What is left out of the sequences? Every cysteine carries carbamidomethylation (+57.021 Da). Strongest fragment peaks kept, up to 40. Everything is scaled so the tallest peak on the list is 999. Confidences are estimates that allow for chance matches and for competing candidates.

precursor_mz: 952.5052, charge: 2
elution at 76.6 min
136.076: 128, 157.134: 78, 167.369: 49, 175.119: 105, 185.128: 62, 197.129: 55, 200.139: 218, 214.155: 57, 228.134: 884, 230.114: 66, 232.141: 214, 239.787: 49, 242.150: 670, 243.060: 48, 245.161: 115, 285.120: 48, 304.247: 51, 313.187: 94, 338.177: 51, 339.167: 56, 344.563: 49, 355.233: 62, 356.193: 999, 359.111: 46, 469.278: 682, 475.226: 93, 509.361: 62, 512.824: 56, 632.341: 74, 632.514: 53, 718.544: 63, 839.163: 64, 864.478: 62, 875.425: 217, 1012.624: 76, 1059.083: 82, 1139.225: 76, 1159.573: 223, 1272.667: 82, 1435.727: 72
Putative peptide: [+43.0058]-AIQLYLNAVAETVNEGR, 85%; alternatively anything else, 15%
Mods: carbamylation on the N-terminus
Chemical formula: C82H134N24O28
Precursor error: +8.4 ppm
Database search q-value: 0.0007
Species: Vibrio anguillarum
Neutral mass: 1902.996 Da
Residues the ladder does not order: A1-I2, N7-V9, A10-V13, N14-E15
Peak labels:
y1: 175.119
y2: 232.141
y4: 475.226
y8: 875.425
y11: 1159.573
y12: 1272.667
y13: 1435.727
b2: 228.134
b3: 356.193
b4: 469.278
b5: 632.341
b3-NH3: 339.167
a2: 200.139
internal-IQ-CO: 214.155
internal-IQ: 242.150
internal-IQL: 355.233
imm(Y): 136.076

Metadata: Taxon: Vibrio anguillarum. Digestion of the proteins employed trypsin. How were the spectra acquired? On Q Exactive, using HCD.